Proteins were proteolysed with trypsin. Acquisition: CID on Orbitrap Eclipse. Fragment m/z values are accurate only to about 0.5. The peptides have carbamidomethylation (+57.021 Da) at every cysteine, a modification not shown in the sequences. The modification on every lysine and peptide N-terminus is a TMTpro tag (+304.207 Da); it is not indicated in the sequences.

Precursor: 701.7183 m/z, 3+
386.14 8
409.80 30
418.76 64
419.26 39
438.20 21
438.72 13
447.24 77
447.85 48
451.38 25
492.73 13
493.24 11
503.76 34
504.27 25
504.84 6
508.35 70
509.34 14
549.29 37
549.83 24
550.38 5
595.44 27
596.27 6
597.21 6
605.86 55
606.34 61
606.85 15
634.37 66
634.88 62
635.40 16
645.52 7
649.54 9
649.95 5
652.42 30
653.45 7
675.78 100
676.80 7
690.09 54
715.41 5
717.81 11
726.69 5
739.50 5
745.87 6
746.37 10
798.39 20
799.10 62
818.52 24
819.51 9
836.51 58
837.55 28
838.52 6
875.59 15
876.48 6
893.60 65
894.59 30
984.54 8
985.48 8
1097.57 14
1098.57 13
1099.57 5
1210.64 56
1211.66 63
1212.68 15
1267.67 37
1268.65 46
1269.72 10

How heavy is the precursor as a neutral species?
2102.133 Da, calculated as (m/z − 1.00728) × 3.

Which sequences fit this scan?
SGEVFCLIGPSGSGK 0.99

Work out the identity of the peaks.
418.76	y6++
438.72	y7-NH3++ or y7-H2O++
447.24	y7++
451.38	y1
492.73	b6++
503.76	y8++
508.35	y2
509.34	y2 iso1
549.29	b7++
595.44	y3
596.27	y3 iso1
605.86	b8++
634.37	b9++
652.42	y4
653.45	y4 iso1
726.69	b11++
739.50	y5
745.87	b12-H2O++
798.39	b13++
818.52	y6-H2O
836.51	y6
837.55	y6 iso1
893.60	y7
894.59	y7 iso1
984.54	b6
1097.57	b7
1210.64	b8
1267.67	b9

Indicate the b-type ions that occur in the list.
b6, b7, b8, b9, b11 and b13.

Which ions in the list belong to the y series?
y1, y2, y3, y4, y5, y6, y7 and y8.

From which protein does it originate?
ABC-type polar-amino-acid transporter (KY5_5400c, A0A291QFT1), residues 30 to 44.

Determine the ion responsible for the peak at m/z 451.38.
The signal at m/z 451.38 corresponds to y1, namely the last residue (K), charge 1+.